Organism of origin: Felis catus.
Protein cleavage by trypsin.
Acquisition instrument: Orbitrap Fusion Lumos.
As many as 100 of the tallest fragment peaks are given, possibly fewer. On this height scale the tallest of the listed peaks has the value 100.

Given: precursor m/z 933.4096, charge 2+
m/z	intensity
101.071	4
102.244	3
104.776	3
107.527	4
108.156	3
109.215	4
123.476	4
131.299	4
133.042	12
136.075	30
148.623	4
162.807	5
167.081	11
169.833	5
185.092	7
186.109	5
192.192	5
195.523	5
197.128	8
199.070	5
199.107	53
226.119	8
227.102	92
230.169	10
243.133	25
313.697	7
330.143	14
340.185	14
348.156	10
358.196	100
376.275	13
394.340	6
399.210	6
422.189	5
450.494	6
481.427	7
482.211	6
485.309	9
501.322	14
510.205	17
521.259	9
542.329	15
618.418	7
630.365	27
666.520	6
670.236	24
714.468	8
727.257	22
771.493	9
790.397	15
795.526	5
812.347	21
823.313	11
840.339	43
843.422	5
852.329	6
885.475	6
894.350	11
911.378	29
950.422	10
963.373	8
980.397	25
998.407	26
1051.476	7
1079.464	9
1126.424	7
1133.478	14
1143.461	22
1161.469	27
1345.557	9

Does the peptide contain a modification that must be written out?
Yes, the peptide carries carbamidomethylation on C6.

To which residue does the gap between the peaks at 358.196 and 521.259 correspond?
The two peaks differ by 163.063; this matches tyrosine (Y), residue mass 163.063.

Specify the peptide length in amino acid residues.
17 residues.

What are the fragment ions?
mz,ion
358.196,y3 +PEI
521.259,y4 +Y
510.205,b5
670.236,b6 +C[Carbamidomethyl]
727.257,b7 +G
840.339,b8 +I
911.378,b9 +A
998.407,b10 +S
1161.469,b11 +Y
1345.557,b13 +PS
243.133,y2-H2O
340.185,y3-H2O
823.313,b8-NH3
894.350,b9-NH3
980.397,b10-H2O
1143.461,b11-H2O
482.211,a5
812.347,a8
1133.478,a11
167.081,internal-PS-H2O
185.092,internal-PS
199.107,internal-PE-CO
227.102,internal-PE
330.143,internal-SYP-H2O
348.156,internal-SYP
133.042,immonium C(cam)
136.075,immonium Y

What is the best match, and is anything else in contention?
- NSGNHC[Carbamidomethyl]GIASYPSYPEI, probability 0.99

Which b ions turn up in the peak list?
b5, b6, b7, b8, b9, b10, b11 and b13.